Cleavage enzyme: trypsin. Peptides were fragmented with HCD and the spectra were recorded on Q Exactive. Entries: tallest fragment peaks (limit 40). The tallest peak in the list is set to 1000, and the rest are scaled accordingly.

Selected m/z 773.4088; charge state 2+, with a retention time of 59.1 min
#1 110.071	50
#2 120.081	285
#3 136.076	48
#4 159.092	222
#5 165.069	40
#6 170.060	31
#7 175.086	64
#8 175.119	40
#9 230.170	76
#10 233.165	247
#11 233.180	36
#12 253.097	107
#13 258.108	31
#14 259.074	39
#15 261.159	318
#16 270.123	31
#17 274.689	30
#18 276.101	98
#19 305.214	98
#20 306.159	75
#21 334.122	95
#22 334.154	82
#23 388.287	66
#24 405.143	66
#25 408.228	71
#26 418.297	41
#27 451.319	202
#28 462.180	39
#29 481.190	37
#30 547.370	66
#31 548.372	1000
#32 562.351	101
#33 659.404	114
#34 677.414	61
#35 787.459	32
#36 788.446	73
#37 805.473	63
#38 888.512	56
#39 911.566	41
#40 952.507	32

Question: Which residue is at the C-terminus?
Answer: It is lysine (K).

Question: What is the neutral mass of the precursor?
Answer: 1544.803 Da, obtained as 2 × (m/z − 1.00728).

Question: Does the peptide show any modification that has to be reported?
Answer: Yes, as follows: oxidation on M5 and a TMTpro tag on K9.

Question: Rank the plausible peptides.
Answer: LFFWM(ox)QEPK(tmtpro)
Reliability: 98%
Also possible: n/a

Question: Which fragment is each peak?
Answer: immonium F at 120.081; immonium W at 159.092; a(2) at 233.165; int. QE at 258.108; b(2) at 261.159; int. M(ox)Q at 276.101; cleaved tag at 305.214; int. FW-CO at 306.159; int. WM(ox) at 334.122; int. FW at 334.154; int. M(ox)QE at 405.143; b(3) at 408.228; y(1) at 451.319; int. WM(ox)Q at 462.180; int. FWM(ox) at 481.190; y(2) at 548.372; y(3)-H2O at 659.404; y(3) at 677.414; y(4)-H2O at 787.459; y(4)-NH3 at 788.446; y(4) at 805.473; y(5)-CH4SO at 888.512; y(5) at 952.507